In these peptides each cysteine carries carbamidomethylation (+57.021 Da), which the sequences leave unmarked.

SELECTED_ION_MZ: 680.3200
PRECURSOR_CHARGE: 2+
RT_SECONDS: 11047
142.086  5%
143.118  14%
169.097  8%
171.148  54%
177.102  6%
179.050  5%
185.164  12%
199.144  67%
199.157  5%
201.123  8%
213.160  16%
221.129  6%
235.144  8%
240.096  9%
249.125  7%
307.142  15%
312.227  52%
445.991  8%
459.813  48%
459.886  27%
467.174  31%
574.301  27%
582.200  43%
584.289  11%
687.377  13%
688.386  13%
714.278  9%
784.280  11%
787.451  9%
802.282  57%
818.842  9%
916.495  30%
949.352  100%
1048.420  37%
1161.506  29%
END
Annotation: 307.14 -> y2, 467.17 -> y3, 582.20 -> y4, 802.28 -> y6, 949.35 -> y7, 1048.42 -> y8, 1161.51 -> y9, 199.14 -> b2, 312.23 -> b3, 171.15 -> a2, 185.16 -> VL-28 internal, 213.16 -> VL internal
Top candidate: VVLVFGYN[+0.9840]CCK
Confidence: good, 90%
Modified residues: deamidation on N8; Chemical formula: C61H94N14O17S2; Monoisotopic mass: 1358.6363 Da; Intensity explained: 63%; Backbone bonds with an ion: 7 of 10

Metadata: This sample is of Homo sapiens origin. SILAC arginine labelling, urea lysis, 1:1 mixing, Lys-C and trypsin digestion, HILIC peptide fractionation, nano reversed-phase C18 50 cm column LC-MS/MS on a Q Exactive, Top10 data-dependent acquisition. Sample conditions: strain: U2OS; material: whole cell lysate; method: SILAC (light vs heavy arginine), Q Exactive Top10 DDA. Digestion protease: trypsin. The fragmentation method was HCD.